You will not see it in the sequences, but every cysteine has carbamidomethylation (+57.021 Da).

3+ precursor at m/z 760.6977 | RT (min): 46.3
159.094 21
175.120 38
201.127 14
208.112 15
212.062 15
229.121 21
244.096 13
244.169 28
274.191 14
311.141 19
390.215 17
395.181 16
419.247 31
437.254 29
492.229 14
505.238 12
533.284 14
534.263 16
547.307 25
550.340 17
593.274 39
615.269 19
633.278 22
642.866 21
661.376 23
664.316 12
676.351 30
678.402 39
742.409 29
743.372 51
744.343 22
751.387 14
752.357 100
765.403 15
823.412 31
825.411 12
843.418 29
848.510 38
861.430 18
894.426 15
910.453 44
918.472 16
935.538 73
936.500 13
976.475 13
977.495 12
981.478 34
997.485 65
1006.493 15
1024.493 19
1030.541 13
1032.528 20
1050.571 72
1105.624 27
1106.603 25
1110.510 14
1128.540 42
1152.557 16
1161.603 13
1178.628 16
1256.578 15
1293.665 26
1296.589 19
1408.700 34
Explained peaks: 175.120 -> y1, 419.247 -> y3, 547.307 -> y4, 676.351 -> y5, 823.412 -> y6, 910.453 -> y7, 997.485 -> y8, 1128.540 -> y9, 1256.578 -> y10, 976.475 -> y16^2+, 861.430 -> b8, 1024.493 -> b9, 1152.557 -> b10, 1110.510 -> y9-18, 311.141 -> b3-18, 843.418 -> b8-18, 1006.493 -> b9-18
What it could be: {"EAQPVHQAYQMSSFEQPFR": "99%"}
Formula: C101H146N28O31S; Calculated mass: 2279.0430 Da; Precursor error: +12.4 ppm; Explained intensity: 29%; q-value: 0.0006; Protein match: Zinc finger protein 148 (ZNF148, Q9UQR1); Position in protein: 716-734; Protein's organism: Homo sapiens; Cleavage: one end was not made by the enzyme; Order taken from the database: E1-Q3, P4-A8, P17-F18

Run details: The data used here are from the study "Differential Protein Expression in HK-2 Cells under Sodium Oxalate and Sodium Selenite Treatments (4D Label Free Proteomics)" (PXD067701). The sample material stems from Homo sapiens. Recorded for this sample: strain: HK-2; material: cells. Cleaved with trypsin. How were the spectra acquired? On Q Exactive, using HCD.